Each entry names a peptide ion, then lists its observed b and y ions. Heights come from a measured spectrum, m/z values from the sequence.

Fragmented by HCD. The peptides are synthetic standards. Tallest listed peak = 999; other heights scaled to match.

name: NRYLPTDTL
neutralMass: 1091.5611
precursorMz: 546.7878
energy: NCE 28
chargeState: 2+
MZ: [132.10, 233.15, 271.15, 274.15, 322.68, 348.18, 373.20, 430.72, 434.21, 449.22, 481.24, 489.77, 546.28, 547.30, 644.35, 659.36, 745.40, 860.43, 961.47]
h: [102, 213, 38, 8, 29, 18, 19, 29, 71, 19, 142, 6, 300, 999, 15, 9, 186, 491, 153]
assignment: ["y1", "y2", "b2", "b4(2+)", "b5(2+)", "y3", "b6(2+)", "b7(2+)", "b3", "y4", "b8(2+)", "y8(2+)", "y5", "b4", "b5", "y6", "b6", "b7", "b8"]

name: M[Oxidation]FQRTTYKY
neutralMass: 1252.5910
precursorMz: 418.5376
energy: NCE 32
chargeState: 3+
MZ: [182.08, 237.12, 287.65, 290.14, 295.11, 310.18, 416.22, 473.24, 480.25, 536.77, 553.79, 574.29, 579.27, 675.33, 680.32, 781.37, 831.44]
h: [999, 48, 11, 24, 15, 389, 90, 158, 246, 104, 148, 51, 19, 21, 23, 36, 20]
assignment: ["y1", "y3(2+)", "y4(2+)", "b4(2+)", "b2", "y2", "y6(2+)", "y3", "y7(2+)", "b8(2+)", "y8(2+)", "y4", "b4", "y5", "b5", "b6", "y6"]

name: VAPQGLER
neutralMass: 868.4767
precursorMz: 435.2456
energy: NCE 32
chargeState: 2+
MZ: [171.11, 175.12, 301.67, 304.16, 350.19, 385.71, 396.22, 417.25, 474.27, 602.33, 699.38, 770.42]
h: [144, 117, 10, 20, 999, 47, 11, 18, 498, 381, 576, 45]
assignment: ["b2", "y1", "y5(2+)", "y2", "y6(2+)", "y7(2+)", "b4", "y3", "y4", "y5", "y6", "y7"]

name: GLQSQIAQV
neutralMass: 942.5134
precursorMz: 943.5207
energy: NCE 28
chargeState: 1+
MZ: [171.11, 246.14, 299.17, 317.18, 386.20, 430.27, 514.26, 558.32, 627.35, 645.36, 698.38, 773.42, 826.44]
h: [148, 135, 617, 115, 405, 101, 787, 102, 999, 83, 602, 44, 256]
assignment: ["b2", "y2", "b3", "y3", "b4", "y4", "b5", "y5", "b6", "y6", "b7", "y7", "b8"]

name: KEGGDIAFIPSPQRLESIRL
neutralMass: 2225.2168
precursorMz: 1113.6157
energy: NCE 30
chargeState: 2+
MZ: [288.20, 315.17, 401.29, 487.21, 488.32, 600.30, 648.38, 671.34, 730.45, 813.97, 818.40, 870.51, 913.48, 928.03, 931.49, 956.54, 985.05, 1048.07, 1049.57, 1295.74]
h: [17, 14, 28, 68, 174, 36, 26, 42, 40, 160, 71, 999, 26, 38, 156, 28, 383, 157, 63, 56]
assignment: ["y2", "b3", "y3", "b5", "y4", "b6", "y11(2+)", "b7", "y6", "y14(2+)", "b8", "y15(2+)", "b17(2+)", "y16(2+)", "b9", "y17(2+)", "y18(2+)", "b19(2+)", "y19(2+)", "y11"]

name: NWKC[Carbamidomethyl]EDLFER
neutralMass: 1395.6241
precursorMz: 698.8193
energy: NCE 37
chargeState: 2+
MZ: [175.12, 301.13, 304.16, 429.22, 451.23, 484.71, 548.76, 564.31, 589.26, 641.80, 679.34, 718.30, 808.38, 833.32, 968.41, 1096.51, 1282.59]
h: [342, 84, 57, 8, 101, 8, 156, 547, 23, 17, 208, 4, 274, 6, 999, 450, 7]
assignment: ["y1", "b2", "y2", "b3", "y3", "y7(2+)", "y8(2+)", "y4", "b4", "y9(2+)", "y5", "b5", "y6", "b6", "y7", "y8", "y9"]

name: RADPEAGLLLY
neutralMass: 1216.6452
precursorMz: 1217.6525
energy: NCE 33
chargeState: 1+
MZ: [228.15, 343.17, 569.27, 640.30, 875.49, 923.49, 1036.58]
h: [24, 999, 76, 15, 42, 20, 60]
assignment: ["b2", "b3", "b5", "b6", "y8", "b9", "b10"]